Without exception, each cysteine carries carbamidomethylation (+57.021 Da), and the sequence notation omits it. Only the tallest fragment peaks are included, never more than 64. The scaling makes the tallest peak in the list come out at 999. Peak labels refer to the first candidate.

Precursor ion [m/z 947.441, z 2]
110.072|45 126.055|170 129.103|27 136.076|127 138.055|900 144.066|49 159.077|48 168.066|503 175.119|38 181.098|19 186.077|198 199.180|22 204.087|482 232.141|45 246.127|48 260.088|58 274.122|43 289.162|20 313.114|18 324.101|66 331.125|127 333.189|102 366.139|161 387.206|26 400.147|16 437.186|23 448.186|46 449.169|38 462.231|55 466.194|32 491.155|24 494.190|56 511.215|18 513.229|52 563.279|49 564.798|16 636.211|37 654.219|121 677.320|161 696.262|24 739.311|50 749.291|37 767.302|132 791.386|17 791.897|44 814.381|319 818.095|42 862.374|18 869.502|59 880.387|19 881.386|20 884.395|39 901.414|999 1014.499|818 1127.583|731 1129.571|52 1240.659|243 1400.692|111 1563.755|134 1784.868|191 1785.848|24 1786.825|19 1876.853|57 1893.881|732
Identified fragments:
Imm-H 110.072
Imm-Y 136.076
b(2) 159.077
y(1) 175.119
y(2) 232.141
internal-CI-CO 246.127
internal-SGD 260.088
internal-CI 274.122
b(4)-H2O 313.114
internal-YC 324.101
b(4) 331.125
y(3) 333.189
internal-CII 387.206
internal-YCI 437.186
y(4) 462.231
a(5) 466.194
b(5) 494.190
y(5) 563.279
b(6)-H2O 636.211
b(6) 654.219
y(6) 677.320
a(7) 739.311
b(7)-H2O 749.291
b(7) 767.302
y(7) 814.381
b(8)-H2O 862.374
b(8) 880.387
b(8) 13C 881.386
y(8)-NH3 884.395
y(8) 901.414
y(9) 1014.499
y(10) 1127.583
y(11) 1240.659
y(12) 1400.692
y(13) 1563.755
prec 1893.881
Best hit: ASGDYCIIISHNTETGR
P(correct): 0.99
Mods: only the fixed ones
Chemical formula: C78H124N24O29S
Calculated mass: 1892.8687 Da
Backbone bonds with an ion: 14 of 16
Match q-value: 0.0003
Taxon: Trypanosoma brucei
Precursor neutral mass: 1892.867 Da
Residues the ladder does not order: A1-S2, G3-D4

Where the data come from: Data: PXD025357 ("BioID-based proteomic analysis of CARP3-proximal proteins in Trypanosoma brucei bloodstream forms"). Sample: Trypanosoma brucei. The sample: material: cells; time: bloodstream form. Proteolysis was carried out with trypsin. Instrument of acquisition: Q Exactive. Fragments with a clear isotope pattern were recalculated as singly charged ions.